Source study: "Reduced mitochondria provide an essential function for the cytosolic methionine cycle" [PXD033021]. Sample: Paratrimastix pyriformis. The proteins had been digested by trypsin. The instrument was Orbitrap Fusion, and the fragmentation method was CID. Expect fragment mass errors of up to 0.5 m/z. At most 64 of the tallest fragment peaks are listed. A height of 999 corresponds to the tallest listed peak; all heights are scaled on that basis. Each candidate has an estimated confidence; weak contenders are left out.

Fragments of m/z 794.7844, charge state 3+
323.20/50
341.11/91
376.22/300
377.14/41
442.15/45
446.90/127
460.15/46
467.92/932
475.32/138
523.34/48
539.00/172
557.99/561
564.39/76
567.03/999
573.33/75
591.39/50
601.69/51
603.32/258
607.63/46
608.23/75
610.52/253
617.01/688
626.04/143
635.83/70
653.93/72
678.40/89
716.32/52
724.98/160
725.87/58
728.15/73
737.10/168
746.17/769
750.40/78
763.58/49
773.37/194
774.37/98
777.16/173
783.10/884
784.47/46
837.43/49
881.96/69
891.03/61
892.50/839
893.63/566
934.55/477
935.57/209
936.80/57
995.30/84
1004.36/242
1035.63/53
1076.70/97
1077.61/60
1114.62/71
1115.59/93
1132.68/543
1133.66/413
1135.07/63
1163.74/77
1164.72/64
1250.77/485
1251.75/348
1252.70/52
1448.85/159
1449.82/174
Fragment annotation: 376.22 (y1) | 377.14 (y1 iso1) | 446.90 (b6^2) | 467.92 (y6^2) | 475.32 (y2) | 539.00 (b8^2) | 567.03 (y8^2) | 591.39 (b3) | 603.32 (y3) | 610.52 (y9^2) | 617.01 (b10-H2O^2) | 626.04 (b10^2) | 653.93 (y10^2) | 678.40 (b4) | 724.98 (b12^2) | 737.10 (y12-H2O^2) | 746.17 (y12^2) | 750.40 (y4) | 763.58 (a5) | 773.37 (b13^2 or b5-H2O) | 837.43 (y5) | 892.50 (b6) | 893.63 (b6 iso1) | 934.55 (y6) | 935.57 (y6 iso1) | 995.30 (b17-H2O^2) | 1004.36 (b17^2) | 1035.63 (y7) | 1076.70 (b8) | 1077.61 (b8 iso1) | 1114.62 (y8-H2O) | 1115.59 (y8-NH3) | 1132.68 (y8) | 1133.66 (y8 iso1) | 1163.74 (b9) | 1164.72 (b9 iso1) | 1250.77 (b10) | 1251.75 (b10 iso1) | 1448.85 (b12) | 1449.82 (b12 iso1)
Call: [TMT6plex]-ITFSITPSSSPTPSFQVK[TMT6plex]
Est. probability: 0.99
Molecular formula: C104[13C]8H178N22[15N]2O32; Share of listed intensity explained: 79%; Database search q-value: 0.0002; Protein: PSI domain-containing protein (PAPYR_631, A0ABQ8UW01); Protein's organism: Paratrimastix pyriformis